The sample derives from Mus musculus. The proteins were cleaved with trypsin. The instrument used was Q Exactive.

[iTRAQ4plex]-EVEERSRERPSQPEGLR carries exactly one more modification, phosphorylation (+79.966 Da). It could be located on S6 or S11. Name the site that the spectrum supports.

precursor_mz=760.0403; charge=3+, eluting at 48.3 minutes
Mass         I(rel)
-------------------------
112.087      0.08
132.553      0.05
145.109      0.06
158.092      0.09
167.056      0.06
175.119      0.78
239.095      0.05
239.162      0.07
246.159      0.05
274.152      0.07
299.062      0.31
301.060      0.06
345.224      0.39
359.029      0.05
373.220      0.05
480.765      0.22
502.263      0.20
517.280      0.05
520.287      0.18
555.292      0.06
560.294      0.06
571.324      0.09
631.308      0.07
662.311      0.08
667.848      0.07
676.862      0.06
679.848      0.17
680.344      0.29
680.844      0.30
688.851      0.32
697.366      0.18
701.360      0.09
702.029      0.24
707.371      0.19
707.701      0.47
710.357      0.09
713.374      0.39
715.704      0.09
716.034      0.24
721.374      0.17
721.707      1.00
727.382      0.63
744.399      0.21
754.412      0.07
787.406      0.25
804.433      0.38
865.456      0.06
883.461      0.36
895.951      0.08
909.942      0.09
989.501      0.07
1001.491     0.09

S6, not S11, is consistent with y9^2 at 520.287 and y8 at 883.461. The position is S6, as in [iTRAQ4plex]-EVEERS[Phospho]RERPSQPEGLR.

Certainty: fairly confident
Peak assignments:
immonium R-17: 112.087
cleaved tag: 145.109
y1-17: 158.092
y1: 175.119
a1: 246.159
b1: 274.152
y3: 345.224
b2: 373.220
b3: 502.263
y9^2: 520.287
y5: 571.324
b4: 631.308
y12-98^2: 697.366
precursor-98^3: 727.382
b5: 787.406
y8-18: 865.456
y8: 883.461